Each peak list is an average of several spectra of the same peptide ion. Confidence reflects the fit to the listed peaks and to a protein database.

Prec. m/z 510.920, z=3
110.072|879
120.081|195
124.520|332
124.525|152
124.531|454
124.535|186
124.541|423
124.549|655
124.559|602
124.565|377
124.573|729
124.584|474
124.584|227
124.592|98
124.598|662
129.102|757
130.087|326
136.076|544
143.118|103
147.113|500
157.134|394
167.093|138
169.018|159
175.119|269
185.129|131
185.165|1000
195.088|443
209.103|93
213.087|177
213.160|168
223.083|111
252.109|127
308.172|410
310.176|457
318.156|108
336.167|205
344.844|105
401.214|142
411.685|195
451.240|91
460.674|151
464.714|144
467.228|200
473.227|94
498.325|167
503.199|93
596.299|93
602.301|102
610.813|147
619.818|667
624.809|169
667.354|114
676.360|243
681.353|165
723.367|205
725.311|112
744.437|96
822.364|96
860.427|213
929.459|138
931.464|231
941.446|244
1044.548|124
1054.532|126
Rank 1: VIGH[Phospho]LAHGNLEYK 99%
Mods: phosphorylation on H4
Formula: C66H104N19O21P
Intensity explained: 32%
Taxon: Escherichia coli
Order taken from the database: V1-I2, G3-H4, G8-E11
Marked peaks:
ion	m/z
imm. H	110.072
y1-H2O	129.102
y1-NH3	130.087
imm. Y	136.076
y1	147.113
a2	185.165
b2	213.160
y2	310.176
b6++	336.167
y6	723.367
y7	860.427
y8	931.464
y9	1044.548

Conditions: The sample was sourced from Escherichia coli. The method of fragmentation was HCD.